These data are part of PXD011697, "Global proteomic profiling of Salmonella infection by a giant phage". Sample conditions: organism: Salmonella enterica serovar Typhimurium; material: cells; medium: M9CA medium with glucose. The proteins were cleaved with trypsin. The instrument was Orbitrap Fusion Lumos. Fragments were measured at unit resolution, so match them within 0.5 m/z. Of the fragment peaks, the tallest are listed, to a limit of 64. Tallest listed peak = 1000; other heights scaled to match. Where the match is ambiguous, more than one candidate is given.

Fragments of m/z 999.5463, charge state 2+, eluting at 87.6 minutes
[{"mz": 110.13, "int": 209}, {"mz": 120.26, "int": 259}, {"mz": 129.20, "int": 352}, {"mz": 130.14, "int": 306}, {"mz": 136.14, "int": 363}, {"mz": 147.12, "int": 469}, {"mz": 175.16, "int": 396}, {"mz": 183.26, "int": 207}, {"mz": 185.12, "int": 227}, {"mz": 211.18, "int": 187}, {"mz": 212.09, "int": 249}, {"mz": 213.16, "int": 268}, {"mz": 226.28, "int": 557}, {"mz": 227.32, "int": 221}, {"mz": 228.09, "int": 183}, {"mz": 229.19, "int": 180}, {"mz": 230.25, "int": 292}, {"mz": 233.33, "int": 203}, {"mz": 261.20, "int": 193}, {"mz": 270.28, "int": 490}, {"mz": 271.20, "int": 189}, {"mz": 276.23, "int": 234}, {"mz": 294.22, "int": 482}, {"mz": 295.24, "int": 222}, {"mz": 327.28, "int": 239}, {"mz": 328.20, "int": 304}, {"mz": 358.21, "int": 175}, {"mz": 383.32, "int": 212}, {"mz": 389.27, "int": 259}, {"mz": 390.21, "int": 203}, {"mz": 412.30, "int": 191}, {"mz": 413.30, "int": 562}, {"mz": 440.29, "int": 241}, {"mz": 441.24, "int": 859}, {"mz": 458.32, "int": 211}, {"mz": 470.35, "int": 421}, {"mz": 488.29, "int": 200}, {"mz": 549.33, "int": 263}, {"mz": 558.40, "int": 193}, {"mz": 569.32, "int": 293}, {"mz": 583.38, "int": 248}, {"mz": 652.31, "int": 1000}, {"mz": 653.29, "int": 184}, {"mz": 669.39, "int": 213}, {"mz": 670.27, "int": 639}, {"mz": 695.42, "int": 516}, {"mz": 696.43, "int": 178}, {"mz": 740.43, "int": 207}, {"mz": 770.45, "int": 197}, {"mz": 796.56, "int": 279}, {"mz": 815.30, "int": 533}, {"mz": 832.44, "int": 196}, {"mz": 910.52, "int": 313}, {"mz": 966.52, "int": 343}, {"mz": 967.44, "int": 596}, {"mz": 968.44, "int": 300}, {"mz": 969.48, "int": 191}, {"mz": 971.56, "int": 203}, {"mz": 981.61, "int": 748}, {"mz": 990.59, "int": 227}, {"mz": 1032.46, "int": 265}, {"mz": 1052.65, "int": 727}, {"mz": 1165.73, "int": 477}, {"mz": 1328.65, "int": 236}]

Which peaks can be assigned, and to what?
y1 at 147.12, y4 at 470.35, y6 at 695.42, y7 at 796.56, y8 at 910.52, y9 at 981.61, y10 at 1052.65, y11 at 1165.73, y11 2+ at 583.38, y12 at 1328.65, b2 at 213.16, b3 at 328.20, b4 at 441.24, b5 at 569.32, b6 at 670.27, y1-H2O at 129.20, b6-H2O at 652.31, b7-H2O at 815.30, a2 at 185.12, prec-H2O 2+ at 990.59, imm(Y) at 136.14, y6 iso1 at 696.43

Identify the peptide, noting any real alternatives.
[Gln->pyro-Glu]-QTDLQTYLAANTPKPLLK (0.99)

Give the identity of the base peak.
m/z 652.31 corresponds to b6-H2O, i.e. the first 6 residues (QTDLQT), charge 1+ after loss of water.

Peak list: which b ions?
b2, b3, b4, b5 and b6.